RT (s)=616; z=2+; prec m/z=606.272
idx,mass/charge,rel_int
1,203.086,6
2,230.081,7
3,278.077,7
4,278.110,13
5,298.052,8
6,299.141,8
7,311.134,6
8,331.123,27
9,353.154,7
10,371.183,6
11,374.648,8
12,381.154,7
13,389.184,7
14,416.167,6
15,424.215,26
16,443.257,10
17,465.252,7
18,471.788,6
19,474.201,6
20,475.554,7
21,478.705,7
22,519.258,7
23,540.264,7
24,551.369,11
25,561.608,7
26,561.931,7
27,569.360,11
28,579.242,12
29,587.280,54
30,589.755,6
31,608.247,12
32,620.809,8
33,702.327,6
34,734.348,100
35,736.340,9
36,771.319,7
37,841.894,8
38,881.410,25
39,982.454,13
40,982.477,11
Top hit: DNTFFYYNK
ID confidence: 0.99
Modified residues: none
Chemical formula: C58H74N12O17
Calculated mass: 1210.5295 Da
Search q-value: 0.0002
Observed mass: 1210.529 Da
Stretches of unproven order: D1-N2, Y7-K9
Peak identities: 424.215 (y3 +YNK) | 587.280 (y4 +Y) | 734.348 (y5 +F) | 881.410 (y6 +F) | 982.477 (y7 +T) | 230.081 (b2 +DN) | 331.123 (b3 +T) | 608.247 (b5-NH3) | 474.201 (FYY internal)

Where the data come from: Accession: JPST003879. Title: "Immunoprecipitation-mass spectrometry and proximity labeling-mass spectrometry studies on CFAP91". The sample originates from Mus musculus. Recorded for this sample: method: nanoLC-MS/MS, timsTOF Pro. The enzyme used for digestion was trypsin.